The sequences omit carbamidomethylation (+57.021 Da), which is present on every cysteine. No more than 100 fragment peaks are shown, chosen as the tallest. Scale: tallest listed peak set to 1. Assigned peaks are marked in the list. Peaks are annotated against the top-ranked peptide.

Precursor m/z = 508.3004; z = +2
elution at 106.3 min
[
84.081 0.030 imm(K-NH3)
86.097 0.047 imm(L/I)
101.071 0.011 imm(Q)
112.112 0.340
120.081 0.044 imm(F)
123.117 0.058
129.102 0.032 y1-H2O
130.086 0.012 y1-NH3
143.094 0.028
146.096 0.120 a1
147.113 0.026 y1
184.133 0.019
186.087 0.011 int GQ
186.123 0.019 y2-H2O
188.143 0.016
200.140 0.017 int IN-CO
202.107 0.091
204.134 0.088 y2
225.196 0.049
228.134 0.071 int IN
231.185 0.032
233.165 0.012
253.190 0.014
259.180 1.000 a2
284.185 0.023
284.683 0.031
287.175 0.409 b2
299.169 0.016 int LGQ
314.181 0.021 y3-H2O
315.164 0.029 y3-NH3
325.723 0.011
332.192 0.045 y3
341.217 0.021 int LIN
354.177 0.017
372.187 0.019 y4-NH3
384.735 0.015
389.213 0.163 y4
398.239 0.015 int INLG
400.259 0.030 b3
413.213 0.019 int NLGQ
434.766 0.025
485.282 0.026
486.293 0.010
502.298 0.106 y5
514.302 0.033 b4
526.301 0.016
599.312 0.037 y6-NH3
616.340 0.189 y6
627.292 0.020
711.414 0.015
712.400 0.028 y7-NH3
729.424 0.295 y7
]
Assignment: [+26.0157]-FLINLGQGK
Assignment confidence: favoured, 70%
Alternative assignments: another sequence or form - outside chance, 30%
Observed mass: 1014.586 Da

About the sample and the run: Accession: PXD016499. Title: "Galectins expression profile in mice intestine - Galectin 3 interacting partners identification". Taxon: Mus musculus. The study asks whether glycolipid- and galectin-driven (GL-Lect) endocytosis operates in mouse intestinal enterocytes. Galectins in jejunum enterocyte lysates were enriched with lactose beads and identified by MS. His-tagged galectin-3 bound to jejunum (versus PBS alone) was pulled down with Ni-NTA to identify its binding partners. Jejunum enterocyte lysates (Triton X-100/NP40); lactose-agarose pull-down with on-bead trypsin/LysC digestion, or Gal3-His Ni-NTA pull-down, SDS-PAGE band, in-gel digestion, StageTip desalting; nanoLC-MS/MS on Q Exactive HF-X or Orbitrap Fusion. Conditions of this sample: strain: C57BL/6; material: jejunum enterocytes. Proteolysis was carried out with trypsin. Precursor fragmentation: HCD.